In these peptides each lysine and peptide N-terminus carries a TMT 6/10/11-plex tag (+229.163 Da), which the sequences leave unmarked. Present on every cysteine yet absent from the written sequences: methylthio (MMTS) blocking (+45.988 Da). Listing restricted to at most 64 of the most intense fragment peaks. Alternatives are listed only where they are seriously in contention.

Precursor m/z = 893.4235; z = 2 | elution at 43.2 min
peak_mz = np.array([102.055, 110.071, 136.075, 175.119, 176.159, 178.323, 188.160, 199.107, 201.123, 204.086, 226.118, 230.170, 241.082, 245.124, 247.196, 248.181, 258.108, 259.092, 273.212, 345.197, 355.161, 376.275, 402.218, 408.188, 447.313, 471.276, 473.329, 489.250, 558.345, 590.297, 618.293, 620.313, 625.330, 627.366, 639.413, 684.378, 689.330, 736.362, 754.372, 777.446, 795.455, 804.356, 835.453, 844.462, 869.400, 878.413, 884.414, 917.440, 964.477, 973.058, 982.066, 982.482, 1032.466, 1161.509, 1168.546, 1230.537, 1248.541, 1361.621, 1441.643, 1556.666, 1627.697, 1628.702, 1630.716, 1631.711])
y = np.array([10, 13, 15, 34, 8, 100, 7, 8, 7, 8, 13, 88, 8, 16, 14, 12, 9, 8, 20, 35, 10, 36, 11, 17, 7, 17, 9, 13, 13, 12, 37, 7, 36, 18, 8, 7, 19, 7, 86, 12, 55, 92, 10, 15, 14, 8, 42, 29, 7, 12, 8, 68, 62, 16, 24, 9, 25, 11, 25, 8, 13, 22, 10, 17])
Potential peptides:
1. N[+0.9840]GSEADIDESLYSR - 99%
Modifications: deamidation on N1
Chemical formula: C71[13C]4H117N18[15N]O31
Theoretical neutral mass: 1784.8267 Da
Precursor error: +3.2 ppm
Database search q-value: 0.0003
From protein: Ubiquitin-like modifier-activating enzyme 1 (Uba1, Q02053)
Residues: 44-57
Organism: Mus musculus
Neutral mass: 1784.832 Da
Order taken from the database: Y12-S13
Peak assignments:
102.055 → Imm-E
136.075 → Imm-Y
175.119 → y1
201.123 → int. SL
230.170 → whole tag
245.124 → y2-NH3
345.197 → b1
402.218 → b2
408.188 → y3-NH3
489.250 → b3
590.297 → a4
618.293 → b4
625.330 → y5
689.330 → b5
736.362 → y6-H2O
754.372 → y6
804.356 → b6
869.400 → y7
884.414 → p-H2O^2+
917.440 → b7
964.477 → y8-H2O
982.482 → y8
1032.466 → b8
1161.509 → b9
1168.546 → y10
1230.537 → b10-H2O
1248.541 → b10
1361.621 → b11
1441.643 → y13

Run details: Sample origin: Mus musculus. Recorded for this sample: strain: C57BL/6J; material: quadriceps muscle; extract: TiO2 phosphopeptide enrichment (acetyl-lysine flow-through); sex: male; mixed groups: young, aged, aged + Corylin, pooled reference. For digestion, trypsin was used. Acquired on Orbitrap Fusion Lumos.